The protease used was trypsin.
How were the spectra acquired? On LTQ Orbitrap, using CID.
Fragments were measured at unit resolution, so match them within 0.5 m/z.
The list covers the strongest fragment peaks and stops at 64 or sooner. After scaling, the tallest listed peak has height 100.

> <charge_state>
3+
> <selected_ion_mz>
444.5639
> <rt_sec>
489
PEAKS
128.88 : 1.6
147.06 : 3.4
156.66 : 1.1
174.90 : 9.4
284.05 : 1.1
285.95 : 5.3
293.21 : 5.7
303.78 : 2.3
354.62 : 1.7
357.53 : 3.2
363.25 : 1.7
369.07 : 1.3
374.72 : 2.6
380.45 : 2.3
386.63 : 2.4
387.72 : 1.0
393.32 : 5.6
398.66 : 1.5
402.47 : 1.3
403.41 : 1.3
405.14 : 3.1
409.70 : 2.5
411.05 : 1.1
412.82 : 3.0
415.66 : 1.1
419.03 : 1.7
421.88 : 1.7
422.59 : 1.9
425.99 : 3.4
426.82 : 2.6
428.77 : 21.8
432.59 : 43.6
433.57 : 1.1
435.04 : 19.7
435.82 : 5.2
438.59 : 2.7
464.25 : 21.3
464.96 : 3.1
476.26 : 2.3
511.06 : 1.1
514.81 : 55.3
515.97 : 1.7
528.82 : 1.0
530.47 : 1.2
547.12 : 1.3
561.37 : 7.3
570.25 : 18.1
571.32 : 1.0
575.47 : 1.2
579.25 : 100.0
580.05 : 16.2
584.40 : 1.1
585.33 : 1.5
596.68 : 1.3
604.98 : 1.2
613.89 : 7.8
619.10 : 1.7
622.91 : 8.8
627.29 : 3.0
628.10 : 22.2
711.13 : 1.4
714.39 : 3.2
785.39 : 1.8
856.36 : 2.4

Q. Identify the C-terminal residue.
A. K = lysine.

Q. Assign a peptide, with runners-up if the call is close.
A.
1. SSETAAAEAPKAAK: 0.99

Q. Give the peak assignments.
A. 174.90 -> b2, 293.21 -> y6^2+, 393.32 -> y8^2+, 405.14 -> b4, 428.77 -> y9^2+, 464.25 -> y10^2+, 476.26 -> b5, 514.81 -> y11^2+, 570.25 -> y12-H2O^2+, 579.25 -> y12^2+, 613.89 -> y13-H2O^2+, 622.91 -> y13^2+, 714.39 -> y7, 856.36 -> y9

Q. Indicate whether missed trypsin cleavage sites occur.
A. 1; cleavage was missed after K11.

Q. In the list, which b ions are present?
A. b2, b4 and b5.